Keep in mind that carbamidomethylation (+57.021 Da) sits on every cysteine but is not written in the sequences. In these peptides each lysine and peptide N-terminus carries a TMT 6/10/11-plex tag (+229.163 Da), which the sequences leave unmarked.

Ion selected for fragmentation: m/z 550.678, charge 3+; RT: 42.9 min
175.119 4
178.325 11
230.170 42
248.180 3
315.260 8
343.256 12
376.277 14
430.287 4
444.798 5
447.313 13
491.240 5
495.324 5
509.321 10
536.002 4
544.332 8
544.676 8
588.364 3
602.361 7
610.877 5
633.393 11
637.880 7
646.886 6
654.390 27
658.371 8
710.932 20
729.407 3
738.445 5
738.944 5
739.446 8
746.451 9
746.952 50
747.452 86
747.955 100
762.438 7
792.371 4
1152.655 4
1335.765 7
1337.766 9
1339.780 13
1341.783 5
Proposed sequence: ISTKEWAK
Confidence: 99%
Mods: only the fixed ones
Chemical formula: C68[13C]12H131N14[15N]3O19
Intensity explained: 32%
Bonds covered: 6 of 7
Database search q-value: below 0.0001
Organism: Homo sapiens
Residues whose order the peaks leave open: T3-K4
Marked peaks:
175.119 4 n/a
178.325 11 n/a
230.170 42 cleaved tag
248.180 3 n/a
315.260 8 a(1)
343.256 12 b(1)
376.277 14 y(1)
430.287 4 b(2)
444.798 5 b(4)++
447.313 13 y(2)
491.240 5 n/a
495.324 5 n/a
509.321 10 b(5)++
536.002 4 n/a
544.332 8 n/a
544.676 8 prec-H2O+++
588.364 3 n/a
602.361 7 b(6)++
610.877 5 y(6)++
633.393 11 y(3)
637.880 7 b(7)++
646.886 6 n/a
654.390 27 y(7)++
658.371 8 n/a
710.932 20 n/a
729.407 3 n/a
738.445 5 n/a
738.944 5 n/a
739.446 8 n/a
746.451 9 n/a
746.952 50 n/a
747.452 86 n/a
747.955 100 n/a
762.438 7 y(4)
792.371 4 n/a
1152.655 4 n/a
1335.765 7 n/a
1337.766 9 n/a
1339.780 13 n/a
1341.783 5 n/a

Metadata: Sample species: Homo sapiens. Digestion of the proteins employed trypsin. These are HCD spectra acquired on Orbitrap Fusion Lumos.